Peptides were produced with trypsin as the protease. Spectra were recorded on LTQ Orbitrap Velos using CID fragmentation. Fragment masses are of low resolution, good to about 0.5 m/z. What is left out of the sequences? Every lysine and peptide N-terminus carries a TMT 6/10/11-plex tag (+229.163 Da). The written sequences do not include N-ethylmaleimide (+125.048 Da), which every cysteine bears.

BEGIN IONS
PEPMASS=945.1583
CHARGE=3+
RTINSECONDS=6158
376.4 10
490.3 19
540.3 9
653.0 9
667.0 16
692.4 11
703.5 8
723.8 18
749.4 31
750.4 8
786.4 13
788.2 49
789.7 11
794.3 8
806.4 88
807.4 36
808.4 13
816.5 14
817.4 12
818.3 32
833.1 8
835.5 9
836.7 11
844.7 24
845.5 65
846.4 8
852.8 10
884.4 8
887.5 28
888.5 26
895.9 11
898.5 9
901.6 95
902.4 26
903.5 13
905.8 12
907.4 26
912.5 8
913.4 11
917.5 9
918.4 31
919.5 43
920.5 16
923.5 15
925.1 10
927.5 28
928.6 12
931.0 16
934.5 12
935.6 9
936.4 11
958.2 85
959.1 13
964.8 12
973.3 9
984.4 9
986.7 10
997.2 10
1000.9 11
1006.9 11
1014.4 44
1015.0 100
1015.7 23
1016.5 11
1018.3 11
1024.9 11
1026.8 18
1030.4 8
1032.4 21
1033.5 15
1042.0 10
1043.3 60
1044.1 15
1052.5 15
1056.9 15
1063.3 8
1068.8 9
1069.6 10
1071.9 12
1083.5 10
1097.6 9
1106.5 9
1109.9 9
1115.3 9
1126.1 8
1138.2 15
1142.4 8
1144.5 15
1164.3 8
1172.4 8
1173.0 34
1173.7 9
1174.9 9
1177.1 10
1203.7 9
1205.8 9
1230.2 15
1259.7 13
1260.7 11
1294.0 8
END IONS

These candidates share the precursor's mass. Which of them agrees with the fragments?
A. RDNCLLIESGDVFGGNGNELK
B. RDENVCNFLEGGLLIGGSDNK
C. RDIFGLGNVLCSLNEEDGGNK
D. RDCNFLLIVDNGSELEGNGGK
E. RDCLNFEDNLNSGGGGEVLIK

Candidate B. The b and y ions that match come to 9 for A, 20 for B, 9 for C, 8 for D and 7 for E.

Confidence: 99%
Matched peaks:
y1	376.4
y2	490.3
y4	692.4
y5	749.4
y6	806.4
y7	919.5
y11	1259.7
b8++	667.0
b10++	788.2
b13++	901.6
b14++	958.2
b15++	1014.4
b16++	1043.3
b18++	1115.3
b19++	1173.0
y5 13C	750.4
y6 13C	807.4
y7 13C	920.5
y11 13C	1260.7